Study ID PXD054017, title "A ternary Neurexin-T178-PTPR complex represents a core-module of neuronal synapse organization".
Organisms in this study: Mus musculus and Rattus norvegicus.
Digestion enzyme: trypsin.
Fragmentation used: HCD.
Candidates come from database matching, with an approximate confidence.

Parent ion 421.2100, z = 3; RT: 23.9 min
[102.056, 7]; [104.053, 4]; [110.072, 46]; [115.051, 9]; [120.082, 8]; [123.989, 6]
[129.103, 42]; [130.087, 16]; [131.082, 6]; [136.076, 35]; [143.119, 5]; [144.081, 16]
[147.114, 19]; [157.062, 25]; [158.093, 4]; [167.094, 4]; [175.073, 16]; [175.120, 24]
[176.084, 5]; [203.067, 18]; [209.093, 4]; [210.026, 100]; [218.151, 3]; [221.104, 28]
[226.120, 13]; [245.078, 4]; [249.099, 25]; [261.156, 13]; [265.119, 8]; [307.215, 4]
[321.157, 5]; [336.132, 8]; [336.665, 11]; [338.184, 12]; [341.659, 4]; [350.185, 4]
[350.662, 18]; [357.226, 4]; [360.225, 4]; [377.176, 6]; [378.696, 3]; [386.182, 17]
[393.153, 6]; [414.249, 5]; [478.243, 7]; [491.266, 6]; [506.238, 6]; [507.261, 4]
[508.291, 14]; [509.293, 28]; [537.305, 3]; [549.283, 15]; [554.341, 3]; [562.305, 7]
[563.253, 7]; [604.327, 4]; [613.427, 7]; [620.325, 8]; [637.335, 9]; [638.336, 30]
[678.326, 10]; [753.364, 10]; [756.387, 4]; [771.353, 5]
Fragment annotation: [(147.11, "y1"), (261.16, "y2"), (131.08, "y2^2"), (360.23, "y3"), (491.27, "y4"), (562.31, "y5"), (350.19, "y6^2"), (756.39, "y7"), (378.70, "y7^2"), (507.26, "y10^2"), (249.10, "b2"), (336.13, "b3"), (393.15, "b4"), (506.24, "b5"), (563.25, "b6"), (350.66, "b7^2"), (771.35, "b8"), (386.18, "b8^2"), (129.10, "y1-H2O"), (130.09, "y1-NH3"), (341.66, "b7-H2O^2"), (377.18, "b8-H2O^2"), (221.10, "a2"), (478.24, "a5"), (104.05, "imm(M)"), (110.07, "imm(H)")]
Matches:
1. [-17.0265]-QHSGIGHAMVNK 99%
Molecular formula: C53H84N18O16S; Calculated mass: 1260.6033 Da; Matched intensity: 39%; Bond coverage: 10 of 11; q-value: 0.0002; Neutral mass: 1260.608 Da; Order not shown by the fragments: Q1-H2